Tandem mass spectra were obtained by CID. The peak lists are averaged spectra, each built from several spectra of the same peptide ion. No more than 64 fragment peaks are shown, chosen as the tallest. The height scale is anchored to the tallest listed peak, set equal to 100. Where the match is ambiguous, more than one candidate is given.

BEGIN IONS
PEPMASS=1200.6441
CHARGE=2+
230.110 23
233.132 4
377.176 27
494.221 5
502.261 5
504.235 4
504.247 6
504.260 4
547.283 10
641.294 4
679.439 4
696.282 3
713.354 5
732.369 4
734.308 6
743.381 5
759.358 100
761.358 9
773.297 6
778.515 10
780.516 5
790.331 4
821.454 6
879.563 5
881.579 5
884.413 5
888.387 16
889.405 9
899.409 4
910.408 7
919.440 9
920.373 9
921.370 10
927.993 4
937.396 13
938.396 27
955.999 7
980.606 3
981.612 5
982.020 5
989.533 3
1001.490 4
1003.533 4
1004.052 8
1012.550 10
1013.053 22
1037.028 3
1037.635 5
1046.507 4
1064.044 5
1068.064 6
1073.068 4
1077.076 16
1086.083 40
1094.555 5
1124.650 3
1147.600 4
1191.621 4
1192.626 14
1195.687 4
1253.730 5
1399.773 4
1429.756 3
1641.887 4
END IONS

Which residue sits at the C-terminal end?
N, that is, asparagine.

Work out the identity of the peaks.
* 230.11 = y2
* 377.18 = y3
* 547.28 = y5
* 759.36 = y7
* 888.39 = y8
* 1001.49 = y9
* 1094.56 = y21++
* 679.44 = b7
* 778.52 = b8
* 879.56 = b9
* 980.61 = b10
* 1037.64 = b11
* 1124.65 = b12
* 1399.77 = b14
* 1641.89 = b16
* 821.45 = b16++
* 956.00 = b19++
* 1012.55 = b20++
* 1086.08 = b21++
* 1003.53 = b20-H2O++
* 1004.05 = b20-NH3++
* 1077.08 = b21-H2O++
* 1191.62 = precursor-H2O++
* 889.41 = y8 13C
* 1013.05 = b20++ 13C

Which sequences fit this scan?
{"VLKPLGAVTTGSQFLEPDGLFPN": "very strong, 99%"}

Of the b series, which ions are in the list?
b7, b8, b9, b10, b11, b12, b14, b16, b19, b20 and b21.

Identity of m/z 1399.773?
m/z 1399.773 is b14: the first 14 residues (VLKPLGAVTTGSQF), charge 1+.

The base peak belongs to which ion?
The ion at m/z 759.358 is y7, corresponding to the last 7 residues (PDGLFPN), charge 1+.

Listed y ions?
y2, y3, y5, y7, y8, y9 and y21.